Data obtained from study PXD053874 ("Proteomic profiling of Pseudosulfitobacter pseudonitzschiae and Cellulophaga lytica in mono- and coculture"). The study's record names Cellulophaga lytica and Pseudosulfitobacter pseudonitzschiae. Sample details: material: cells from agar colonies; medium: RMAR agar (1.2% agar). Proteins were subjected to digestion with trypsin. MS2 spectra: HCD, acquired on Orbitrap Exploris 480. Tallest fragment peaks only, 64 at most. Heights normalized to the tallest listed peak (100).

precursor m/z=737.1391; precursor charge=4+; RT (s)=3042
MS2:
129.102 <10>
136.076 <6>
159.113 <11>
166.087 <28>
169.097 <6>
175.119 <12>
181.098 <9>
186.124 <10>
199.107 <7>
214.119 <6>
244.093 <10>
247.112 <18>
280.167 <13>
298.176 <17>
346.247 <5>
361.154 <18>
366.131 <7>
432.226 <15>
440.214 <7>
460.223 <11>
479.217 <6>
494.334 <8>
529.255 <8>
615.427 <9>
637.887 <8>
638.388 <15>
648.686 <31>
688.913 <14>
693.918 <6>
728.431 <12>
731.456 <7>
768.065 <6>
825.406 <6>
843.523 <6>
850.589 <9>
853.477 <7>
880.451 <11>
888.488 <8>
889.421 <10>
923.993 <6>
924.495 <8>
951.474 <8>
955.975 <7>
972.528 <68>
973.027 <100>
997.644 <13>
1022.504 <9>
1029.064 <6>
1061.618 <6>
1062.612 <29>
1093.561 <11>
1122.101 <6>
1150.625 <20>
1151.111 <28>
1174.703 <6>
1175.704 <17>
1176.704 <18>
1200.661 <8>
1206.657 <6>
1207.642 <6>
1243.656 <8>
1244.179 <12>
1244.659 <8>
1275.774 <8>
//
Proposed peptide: VM[+15.9949]NVSVGGELPAAAEKAVLAAAEEFEKAK (prob. 0.99)
Elemental formula: C129H213N33O43S | Calculated monoisotopic mass: 2944.5216 Da | Precursor error: +1.9 ppm | Cleavages seen: 15 of 28 | Source protein: 4Fe-4S ferredoxin iron-sulfur binding domain-containing protein (Celly_1857, F0RCI3) | Location: 317-345 | Observed mass: 2944.527 Da | Stretches of unproven order: V1-M2, S5-V6, G8-E9, A13-V18, E23-E26, K27-K29
Fragment assignments:
m/z 346.247: y3
m/z 880.451: y7
m/z 951.474: y8
m/z 1022.504: y9
m/z 1093.561: y10
m/z 1206.657: y11
m/z 888.488: y17^2
m/z 923.993: y18^2
m/z 972.528: y19^2
m/z 648.686: y19^3
m/z 1029.064: y20^2
m/z 1122.101: y22^2
m/z 1150.625: y23^2
m/z 1243.656: y25^2
m/z 247.112: b2
m/z 361.154: b3
m/z 460.223: b4
m/z 889.421: b9
m/z 129.102: y1-H2O
m/z 825.406: b9-CH4SO
m/z 432.226: a4
m/z 214.119: int. VGG
m/z 244.093: int. GGE
m/z 440.214: int. PAAAE
m/z 924.495: y18^2 isotope
m/z 973.027: y19^2 isotope